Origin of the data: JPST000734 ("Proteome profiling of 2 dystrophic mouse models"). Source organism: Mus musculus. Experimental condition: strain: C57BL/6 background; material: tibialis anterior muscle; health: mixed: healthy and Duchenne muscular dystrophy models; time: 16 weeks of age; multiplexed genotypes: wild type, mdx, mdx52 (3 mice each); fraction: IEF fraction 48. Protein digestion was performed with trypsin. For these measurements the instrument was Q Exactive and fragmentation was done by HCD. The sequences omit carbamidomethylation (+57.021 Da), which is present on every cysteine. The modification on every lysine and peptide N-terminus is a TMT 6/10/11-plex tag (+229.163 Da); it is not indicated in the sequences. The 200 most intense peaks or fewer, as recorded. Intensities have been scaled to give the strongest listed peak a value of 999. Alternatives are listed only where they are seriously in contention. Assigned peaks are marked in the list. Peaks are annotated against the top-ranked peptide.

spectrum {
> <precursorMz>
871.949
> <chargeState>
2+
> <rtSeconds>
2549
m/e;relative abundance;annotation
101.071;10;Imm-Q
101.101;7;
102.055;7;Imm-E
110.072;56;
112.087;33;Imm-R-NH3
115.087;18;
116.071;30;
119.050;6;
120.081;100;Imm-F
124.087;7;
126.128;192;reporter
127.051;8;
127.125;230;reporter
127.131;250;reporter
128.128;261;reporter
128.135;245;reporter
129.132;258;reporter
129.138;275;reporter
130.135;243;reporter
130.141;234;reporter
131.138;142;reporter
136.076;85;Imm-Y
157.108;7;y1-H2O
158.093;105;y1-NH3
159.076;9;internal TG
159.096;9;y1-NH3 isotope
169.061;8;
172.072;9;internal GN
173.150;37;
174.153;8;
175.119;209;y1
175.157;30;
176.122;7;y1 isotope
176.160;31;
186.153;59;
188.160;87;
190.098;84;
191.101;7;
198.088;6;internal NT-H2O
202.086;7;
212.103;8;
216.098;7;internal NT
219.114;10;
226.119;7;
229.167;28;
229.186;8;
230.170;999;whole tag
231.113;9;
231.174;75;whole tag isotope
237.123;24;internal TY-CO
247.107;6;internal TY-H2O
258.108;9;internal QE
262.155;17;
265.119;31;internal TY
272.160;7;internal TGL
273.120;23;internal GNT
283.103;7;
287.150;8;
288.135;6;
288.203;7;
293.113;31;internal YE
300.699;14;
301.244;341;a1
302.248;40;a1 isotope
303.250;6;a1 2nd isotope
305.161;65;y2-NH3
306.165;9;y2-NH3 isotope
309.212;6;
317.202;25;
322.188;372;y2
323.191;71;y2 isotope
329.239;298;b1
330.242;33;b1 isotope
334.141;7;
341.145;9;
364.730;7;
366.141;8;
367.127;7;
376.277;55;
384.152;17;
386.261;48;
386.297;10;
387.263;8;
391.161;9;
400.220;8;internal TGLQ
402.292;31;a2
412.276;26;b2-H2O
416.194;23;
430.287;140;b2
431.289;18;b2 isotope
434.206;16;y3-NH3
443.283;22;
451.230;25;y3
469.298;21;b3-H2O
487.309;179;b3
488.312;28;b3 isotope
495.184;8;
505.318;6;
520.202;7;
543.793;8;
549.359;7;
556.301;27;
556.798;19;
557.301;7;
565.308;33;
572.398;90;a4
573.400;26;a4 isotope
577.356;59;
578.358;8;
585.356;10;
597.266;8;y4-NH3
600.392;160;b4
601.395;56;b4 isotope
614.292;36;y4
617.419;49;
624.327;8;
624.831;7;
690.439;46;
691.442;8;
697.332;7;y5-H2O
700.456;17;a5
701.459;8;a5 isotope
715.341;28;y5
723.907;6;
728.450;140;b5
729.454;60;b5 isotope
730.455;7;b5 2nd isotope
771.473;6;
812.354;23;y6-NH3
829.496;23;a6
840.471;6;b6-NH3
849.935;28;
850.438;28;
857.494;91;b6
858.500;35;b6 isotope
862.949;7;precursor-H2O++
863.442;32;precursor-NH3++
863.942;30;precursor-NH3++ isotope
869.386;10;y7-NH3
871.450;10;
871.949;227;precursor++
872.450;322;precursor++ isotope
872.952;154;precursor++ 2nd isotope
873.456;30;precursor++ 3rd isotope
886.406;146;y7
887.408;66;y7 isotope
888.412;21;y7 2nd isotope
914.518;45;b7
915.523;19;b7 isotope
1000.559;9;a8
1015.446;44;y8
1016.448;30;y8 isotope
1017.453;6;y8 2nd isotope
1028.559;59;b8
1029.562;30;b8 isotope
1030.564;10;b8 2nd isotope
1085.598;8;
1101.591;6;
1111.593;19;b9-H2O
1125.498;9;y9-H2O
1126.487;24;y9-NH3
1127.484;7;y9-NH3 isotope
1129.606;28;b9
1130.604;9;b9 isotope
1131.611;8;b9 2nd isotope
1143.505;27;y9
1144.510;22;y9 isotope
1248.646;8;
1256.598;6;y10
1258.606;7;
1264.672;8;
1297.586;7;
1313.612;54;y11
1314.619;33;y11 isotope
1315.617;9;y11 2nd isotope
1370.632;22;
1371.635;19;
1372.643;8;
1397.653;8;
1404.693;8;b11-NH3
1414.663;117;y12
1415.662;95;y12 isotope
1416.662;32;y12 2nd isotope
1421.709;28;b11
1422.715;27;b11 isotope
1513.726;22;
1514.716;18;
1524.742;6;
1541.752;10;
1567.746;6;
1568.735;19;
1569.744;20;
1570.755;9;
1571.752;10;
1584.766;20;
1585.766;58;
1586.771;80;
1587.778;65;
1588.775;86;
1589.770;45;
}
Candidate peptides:
#1 VTGLQEGNTYEFR	very strong
Modifications: only the fixed ones
Explained intensity: 82%
Bonds covered: 12 of 12
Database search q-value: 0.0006
Protein: Titin (Ttn, A2ASS6)
Location: 22422-22434
Neutral mass: 1741.883 Da
Stretches of unproven order: none